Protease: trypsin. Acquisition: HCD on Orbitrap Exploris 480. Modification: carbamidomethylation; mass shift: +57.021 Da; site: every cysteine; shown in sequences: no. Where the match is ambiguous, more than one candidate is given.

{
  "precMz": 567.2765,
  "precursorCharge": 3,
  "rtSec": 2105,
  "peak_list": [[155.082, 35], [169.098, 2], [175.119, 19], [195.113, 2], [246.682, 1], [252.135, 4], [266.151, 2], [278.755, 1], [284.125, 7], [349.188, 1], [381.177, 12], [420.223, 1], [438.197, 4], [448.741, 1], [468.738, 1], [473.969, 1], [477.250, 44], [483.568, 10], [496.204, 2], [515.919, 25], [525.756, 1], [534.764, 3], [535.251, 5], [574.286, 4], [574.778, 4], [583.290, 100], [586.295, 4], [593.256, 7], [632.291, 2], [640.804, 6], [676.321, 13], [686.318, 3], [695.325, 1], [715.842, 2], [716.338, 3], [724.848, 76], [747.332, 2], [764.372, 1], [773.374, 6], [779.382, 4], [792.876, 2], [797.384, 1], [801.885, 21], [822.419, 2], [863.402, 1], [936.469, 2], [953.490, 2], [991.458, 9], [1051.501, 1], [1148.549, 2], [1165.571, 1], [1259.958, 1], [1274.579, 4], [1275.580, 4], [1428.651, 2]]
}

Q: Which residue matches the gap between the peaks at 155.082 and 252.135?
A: Difference 97.053, in line with proline (P) (residue mass 97.053).

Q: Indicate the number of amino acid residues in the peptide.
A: 17 residues long.

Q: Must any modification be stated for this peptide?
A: No modifications to list.

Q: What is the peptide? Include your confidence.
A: PGPPADPDGGPRPQADR [0.99]

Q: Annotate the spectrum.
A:
y1 +R	175.119
y5	586.295
y8²⁺ +GPR	448.741
y9 +G	953.490
y9²⁺	477.250
y10²⁺ +D	534.764
y11 +P	1165.571
y11²⁺	583.290
y12²⁺ +D	640.804
y13²⁺ +A	676.321
y14²⁺ +P	724.848
y14³⁺	483.568
y15²⁺ +P	773.374
y15³⁺	515.919
y16²⁺ +G	801.885
b2 +PG	155.082
b3 +P	252.135
b4 +P	349.188
b5 +A	420.223
b6 +D	535.251
b8 +PD	747.332
y7-NH3	822.419
y9-NH3	936.469
y9-NH3²⁺	468.738
y10-NH3	1051.501
y10-H2O²⁺	525.756
y11-NH3	1148.549
y11-H2O²⁺	574.286
y11-NH3²⁺	574.778
y12-NH3²⁺	632.291
y14-H2O²⁺	715.842
y14-NH3²⁺	716.338
y15-H2O²⁺	764.372
y16-H2O²⁺	792.876
PA internal	169.098
PP internal	195.113
PPA internal	266.151
PAD internal	284.125
PPAD internal	381.177
PADPD internal	496.204
PPADPD internal	593.256